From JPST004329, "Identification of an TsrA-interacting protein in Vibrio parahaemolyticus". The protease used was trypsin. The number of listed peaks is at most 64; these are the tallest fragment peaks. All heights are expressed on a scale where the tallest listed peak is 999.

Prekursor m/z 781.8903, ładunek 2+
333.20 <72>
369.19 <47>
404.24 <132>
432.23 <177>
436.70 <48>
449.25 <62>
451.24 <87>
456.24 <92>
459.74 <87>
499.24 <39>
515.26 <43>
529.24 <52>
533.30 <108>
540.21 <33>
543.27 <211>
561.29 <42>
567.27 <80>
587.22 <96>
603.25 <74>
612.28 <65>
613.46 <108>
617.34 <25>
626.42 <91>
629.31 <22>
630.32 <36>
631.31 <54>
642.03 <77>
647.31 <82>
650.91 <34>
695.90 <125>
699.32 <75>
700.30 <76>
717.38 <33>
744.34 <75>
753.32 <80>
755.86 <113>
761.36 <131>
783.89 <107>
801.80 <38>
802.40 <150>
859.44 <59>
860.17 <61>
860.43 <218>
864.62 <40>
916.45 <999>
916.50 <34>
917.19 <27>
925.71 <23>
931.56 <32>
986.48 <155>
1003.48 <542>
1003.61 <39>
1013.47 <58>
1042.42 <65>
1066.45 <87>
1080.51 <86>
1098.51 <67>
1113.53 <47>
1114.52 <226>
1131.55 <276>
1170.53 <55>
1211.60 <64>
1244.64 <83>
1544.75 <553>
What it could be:
1) GFNLQSGGPDGSIWK 99%
PTMs: none | Calculated monoisotopic mass: 1561.7525 Da | Precursor error: +8.7 ppm | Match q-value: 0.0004 | Residues the ladder does not order: G1-N3, P9-G11, S12-I13, W14-K15
Fragment annotation: 916.45 y9; 1003.48 y10; 1131.55 y11; 1114.52 y11-NH3; 543.27 b5-NH3; 432.23 b4; 802.40 y7; 761.36 b8; 533.30 y4; 1244.64 y12; 647.31 b6; 744.34 b8-NH3; 333.20 y2; 859.44 y8; 1113.53 y11-H2O; 629.31 b6-H2O